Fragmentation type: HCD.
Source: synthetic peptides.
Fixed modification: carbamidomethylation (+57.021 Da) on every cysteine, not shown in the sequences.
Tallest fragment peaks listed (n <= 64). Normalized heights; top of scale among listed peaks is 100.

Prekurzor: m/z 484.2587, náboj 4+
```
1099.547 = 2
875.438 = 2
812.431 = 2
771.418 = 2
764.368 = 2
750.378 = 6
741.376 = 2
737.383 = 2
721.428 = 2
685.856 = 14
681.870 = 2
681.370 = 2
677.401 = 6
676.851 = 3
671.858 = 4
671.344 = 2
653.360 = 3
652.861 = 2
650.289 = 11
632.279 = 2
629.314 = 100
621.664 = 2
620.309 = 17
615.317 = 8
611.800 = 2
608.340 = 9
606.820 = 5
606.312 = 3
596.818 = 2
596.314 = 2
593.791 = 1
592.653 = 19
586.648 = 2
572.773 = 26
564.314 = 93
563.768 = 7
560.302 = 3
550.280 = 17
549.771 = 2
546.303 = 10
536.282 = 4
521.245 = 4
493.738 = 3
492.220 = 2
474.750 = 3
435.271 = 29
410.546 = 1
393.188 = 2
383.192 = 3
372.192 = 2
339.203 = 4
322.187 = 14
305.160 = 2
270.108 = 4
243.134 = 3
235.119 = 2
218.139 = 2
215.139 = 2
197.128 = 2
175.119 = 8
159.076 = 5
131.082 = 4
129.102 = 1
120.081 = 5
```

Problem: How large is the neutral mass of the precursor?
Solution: 1933.006 Da; that is (m/z − 1.00728) times 4.

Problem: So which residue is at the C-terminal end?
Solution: The residue is arginine (R).

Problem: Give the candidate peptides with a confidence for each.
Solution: ASPHQEPKPGDLIEIFR
ID confidence: almost certain

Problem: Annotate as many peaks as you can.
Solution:
ion	m/z
y1	175.12
y2	322.19
y3	435.27
y3^2	218.14
y4	564.31
y5	677.40
y5^2	339.20
y13^2	771.42
y14^3	560.30
y15^3	592.65
y16^3	621.66
b2	159.08
b4	393.19
b5	521.25
b6	650.29
b8	875.44
b11^2	572.77
b12^2	629.31
b13^2	685.86
b14^2	750.38
y2-NH3	305.16
y4-H2O	546.30
b6-H2O	632.28
b11-H2O^2	563.77
b12-H2O^2	620.31
b13-H2O^2	676.85
b14-H2O^2	741.38
a2	131.08
int IE-CO	215.14
int PH	235.12
int IE	243.13
int PGD	270.11
int PGDL	383.19
int PHQE	492.22
int PKPGDL	608.34
immonium F	120.08

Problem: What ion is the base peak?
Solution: The peak at m/z 629.314 is b12^2: the first 12 residues (ASPHQEPKPGDL), charge 2+.

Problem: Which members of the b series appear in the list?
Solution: b2, b4, b5, b6, b8, b11, b12, b13 and b14.

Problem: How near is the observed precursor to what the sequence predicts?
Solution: Calculated m/z 484.2587 implies an error of 0.0 ppm.